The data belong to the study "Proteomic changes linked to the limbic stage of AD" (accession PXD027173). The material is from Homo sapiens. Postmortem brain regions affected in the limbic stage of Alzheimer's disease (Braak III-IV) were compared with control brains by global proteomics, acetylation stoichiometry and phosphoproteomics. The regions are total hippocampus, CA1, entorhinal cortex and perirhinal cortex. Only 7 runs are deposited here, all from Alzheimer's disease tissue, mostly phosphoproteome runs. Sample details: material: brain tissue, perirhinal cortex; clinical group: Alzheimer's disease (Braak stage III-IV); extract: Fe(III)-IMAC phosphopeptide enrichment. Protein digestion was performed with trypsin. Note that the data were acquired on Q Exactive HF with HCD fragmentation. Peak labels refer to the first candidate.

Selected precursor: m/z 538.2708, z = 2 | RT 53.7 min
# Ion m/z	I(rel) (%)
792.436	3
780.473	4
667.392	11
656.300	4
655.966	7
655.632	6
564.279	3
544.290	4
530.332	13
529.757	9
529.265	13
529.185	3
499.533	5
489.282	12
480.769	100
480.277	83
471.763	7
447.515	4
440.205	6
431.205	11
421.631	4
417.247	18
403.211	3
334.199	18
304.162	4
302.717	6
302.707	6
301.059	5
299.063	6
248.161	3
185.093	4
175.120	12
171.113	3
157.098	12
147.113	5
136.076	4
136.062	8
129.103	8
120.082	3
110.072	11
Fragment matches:
imm(H)	110.072
y1	175.120
y2	304.162
y5++	334.199
y3	417.247
p-H3PO4++	489.282
b4-NH3	529.185
p-H2O++	529.265
p-NH3++	529.757
y4	530.332
y5	667.392
y6	780.473
Peptide: QS[+79.9663]IHILER
Estimated confidence: confident
Modified residues: phosphorylation on S2 | Mass error: +4.4 ppm | Matched intensity: 28% | Bonds covered: 6 of 7 | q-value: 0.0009 | Protein match: Oxysterol-binding protein-related protein 6 (OSBPL6, Q9BZF3) | Location: 34-41 | Organism: Homo sapiens | Measured neutral mass: 1074.527 Da | Order not shown by the fragments: Q1-S2